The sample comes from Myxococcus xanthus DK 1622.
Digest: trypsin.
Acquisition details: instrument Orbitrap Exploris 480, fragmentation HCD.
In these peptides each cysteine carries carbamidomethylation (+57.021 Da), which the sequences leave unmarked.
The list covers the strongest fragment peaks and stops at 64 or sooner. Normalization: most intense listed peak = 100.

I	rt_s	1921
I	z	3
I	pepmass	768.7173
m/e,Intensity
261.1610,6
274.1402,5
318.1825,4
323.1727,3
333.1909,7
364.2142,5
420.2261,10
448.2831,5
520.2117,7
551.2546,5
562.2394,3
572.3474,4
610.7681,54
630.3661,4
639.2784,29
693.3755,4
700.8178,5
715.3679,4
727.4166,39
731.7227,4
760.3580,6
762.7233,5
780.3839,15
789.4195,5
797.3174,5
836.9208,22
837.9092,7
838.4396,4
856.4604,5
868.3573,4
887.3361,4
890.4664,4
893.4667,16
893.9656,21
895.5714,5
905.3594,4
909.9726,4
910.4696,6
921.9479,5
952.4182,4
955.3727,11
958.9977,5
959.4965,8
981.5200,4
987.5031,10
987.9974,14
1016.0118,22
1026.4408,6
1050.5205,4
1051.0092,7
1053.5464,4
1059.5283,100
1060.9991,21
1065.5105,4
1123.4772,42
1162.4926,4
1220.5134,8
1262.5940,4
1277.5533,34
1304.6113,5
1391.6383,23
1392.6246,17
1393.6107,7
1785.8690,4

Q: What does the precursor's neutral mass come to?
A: Computed: 2303.130 Da. Method: (m/z − 1.00728) × 3.

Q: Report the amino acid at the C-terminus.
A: It is lysine (K).

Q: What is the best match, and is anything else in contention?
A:
- SVSGGMLLMDRDSVEPPLSWK, 0.99

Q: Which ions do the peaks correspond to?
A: 274.1402 is b3, 333.1909 is y2, 364.2142 is y6^2, 420.2261 is y3, 630.3661 is y5, 727.4166 is y6, 762.7233 is prec-18^3, 780.3839 is y13^2, 836.9208 is y14^2, 837.9092 is b16^2, 838.4396 is y7-18, 856.4604 is y7, 893.4667 is y15^2, 893.9656 is y15^2 isotope, 958.9977 is y16^2, 959.4965 is y16^2 isotope, 987.5031 is y17^2, 987.9974 is y17^2 isotope, 1016.0118 is y18^2, 1050.5205 is y19-18^2, 1051.0092 is y19-17^2, 1059.5283 is y19^2, 1262.5940 is b12

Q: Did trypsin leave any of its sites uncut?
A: The chain stayed uncut after R11, which makes 1.